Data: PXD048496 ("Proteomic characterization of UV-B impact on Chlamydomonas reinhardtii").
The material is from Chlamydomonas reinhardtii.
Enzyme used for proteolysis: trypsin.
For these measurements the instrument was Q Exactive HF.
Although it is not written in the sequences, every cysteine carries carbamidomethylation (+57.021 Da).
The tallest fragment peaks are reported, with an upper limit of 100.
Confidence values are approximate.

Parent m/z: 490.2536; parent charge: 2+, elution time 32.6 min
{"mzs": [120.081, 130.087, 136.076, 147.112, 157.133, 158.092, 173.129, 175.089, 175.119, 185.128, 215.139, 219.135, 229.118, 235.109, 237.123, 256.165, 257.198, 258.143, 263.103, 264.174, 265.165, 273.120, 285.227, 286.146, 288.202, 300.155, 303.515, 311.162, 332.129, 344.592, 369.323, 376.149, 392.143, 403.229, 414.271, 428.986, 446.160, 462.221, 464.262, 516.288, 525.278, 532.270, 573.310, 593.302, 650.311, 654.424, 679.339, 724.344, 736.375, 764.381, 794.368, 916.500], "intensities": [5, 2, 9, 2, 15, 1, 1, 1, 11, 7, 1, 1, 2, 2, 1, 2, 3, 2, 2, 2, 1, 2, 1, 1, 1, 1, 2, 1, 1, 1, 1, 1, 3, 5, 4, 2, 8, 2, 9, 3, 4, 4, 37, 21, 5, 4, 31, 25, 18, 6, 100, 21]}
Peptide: ALAMEAFAR
Certainty: 85%
PTMs: none | Formula: C43H70N12O12S | Precursor mass error: -3.1 ppm | Matched intensity: 24% | From protein: CCT-beta (CHLRE_09g416750v5, A0A2K3DG23) | Position in protein: 429-437 | Order not fixed by the main ion series: A1-L2, A6-A8
Labelled peaks:
mz,ion
120.081,F immonium
157.133,a2
158.092,y1-NH3
175.119,y1
185.128,b2
256.165,b3
332.129,AME internal
464.262,y4
593.302,y5
724.344,y6